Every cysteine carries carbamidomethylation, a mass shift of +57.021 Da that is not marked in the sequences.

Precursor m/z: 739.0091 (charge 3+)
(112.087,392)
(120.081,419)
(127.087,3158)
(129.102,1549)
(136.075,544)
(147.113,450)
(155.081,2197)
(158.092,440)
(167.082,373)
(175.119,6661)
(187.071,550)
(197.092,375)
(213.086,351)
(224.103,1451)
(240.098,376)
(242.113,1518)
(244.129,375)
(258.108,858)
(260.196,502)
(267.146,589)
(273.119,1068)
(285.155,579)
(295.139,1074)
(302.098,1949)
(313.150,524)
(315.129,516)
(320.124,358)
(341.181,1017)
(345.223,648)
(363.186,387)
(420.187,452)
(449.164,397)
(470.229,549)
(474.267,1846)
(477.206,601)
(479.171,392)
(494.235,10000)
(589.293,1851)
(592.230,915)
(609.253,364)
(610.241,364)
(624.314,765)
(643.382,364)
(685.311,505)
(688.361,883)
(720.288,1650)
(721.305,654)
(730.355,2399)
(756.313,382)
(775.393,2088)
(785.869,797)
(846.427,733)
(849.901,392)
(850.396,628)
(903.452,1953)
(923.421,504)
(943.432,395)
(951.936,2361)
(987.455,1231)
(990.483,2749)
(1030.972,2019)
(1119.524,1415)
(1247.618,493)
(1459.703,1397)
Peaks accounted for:
175.119: y1
345.223: y3
474.267: y4
589.293: y5
688.361: y6
775.393: y7
846.427: y8
903.452: y9
990.483: y10
1119.524: y11
1247.618: y12
624.314: y12^2
1459.703: y14
730.355: y14^2
923.421: y17^2
951.936: y18^2
987.455: y19^2
1030.972: y20^2
155.081: b2
242.113: b3
313.150: b4
756.313: b8
158.092: y1-17
785.869: y15-18^2
849.901: y16-18^2
850.396: y16-17^2
224.103: b3-18
295.139: b4-18
610.241: b7-17
127.087: a2
285.155: a4
187.071: internal GE
213.086: internal PD
240.098: internal EQ-18
244.129: internal DK
258.108: internal EQ
315.129: internal GEQ
341.181: internal PDK
112.087: imm. R-17
Possible identities: {"GPSAGEQEPDKESGASVDEVAR": 0.99}
Mass error: +0.8 ppm
Intensity explained: 66%
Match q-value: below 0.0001
Precursor neutral mass: 2214.005 Da
Residues whose order the peaks leave open: G1-P2, E6-E8, P9-D10, V20-A21

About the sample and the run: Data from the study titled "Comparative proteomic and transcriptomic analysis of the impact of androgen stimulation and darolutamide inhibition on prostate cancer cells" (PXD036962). Sample organism: Homo sapiens. Sample conditions: strain: VCaP; material: prostate cancer cell line. For digestion, trypsin was used. The spectra come from Q Exactive Plus, and fragmentation was by HCD.